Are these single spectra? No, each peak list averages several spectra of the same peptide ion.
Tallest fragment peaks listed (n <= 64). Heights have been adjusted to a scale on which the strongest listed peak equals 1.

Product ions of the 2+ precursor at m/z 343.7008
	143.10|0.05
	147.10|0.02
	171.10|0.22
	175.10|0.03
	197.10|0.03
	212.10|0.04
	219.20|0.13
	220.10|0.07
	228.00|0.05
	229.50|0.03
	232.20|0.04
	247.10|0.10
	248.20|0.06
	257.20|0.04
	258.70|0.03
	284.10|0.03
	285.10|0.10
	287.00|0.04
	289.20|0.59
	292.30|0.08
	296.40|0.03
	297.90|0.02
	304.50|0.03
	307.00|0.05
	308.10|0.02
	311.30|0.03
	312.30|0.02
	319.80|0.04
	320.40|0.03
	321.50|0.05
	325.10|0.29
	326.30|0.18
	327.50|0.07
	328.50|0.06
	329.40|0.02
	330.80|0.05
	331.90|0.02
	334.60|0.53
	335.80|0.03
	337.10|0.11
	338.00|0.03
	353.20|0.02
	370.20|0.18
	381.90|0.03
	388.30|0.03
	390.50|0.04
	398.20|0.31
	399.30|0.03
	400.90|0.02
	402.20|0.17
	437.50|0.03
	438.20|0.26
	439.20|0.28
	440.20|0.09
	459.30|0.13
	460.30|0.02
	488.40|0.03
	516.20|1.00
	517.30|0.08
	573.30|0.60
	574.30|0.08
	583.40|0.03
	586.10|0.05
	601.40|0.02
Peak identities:
- 143.10: a2
- 171.10: b2
- 175.10: y1
- 232.20: y2
- 285.10: b4
- 289.20: y3
- 334.60: precursor-H2O^2
- 370.20: a5
- 398.20: b5
- 399.30: b5 13C
- 402.20: y4
- 459.30: y5
- 460.30: y5 13C
- 516.20: y6
- 517.30: y6 13C
- 573.30: y7
- 574.30: y7 13C
Top hit: LGGGLGGR
P(correct): 99%
Mods: none | Formula: C28H51N11O9 | Monoisotopic mass: 685.3871 Da | Backbone bonds with an ion: 7 of 7 | Organism: Schizosaccharomyces pombe

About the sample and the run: The sample was taken from Schizosaccharomyces pombe. Fragmentation mode: CID. Fragments were measured at unit resolution, so match them within 0.5 m/z.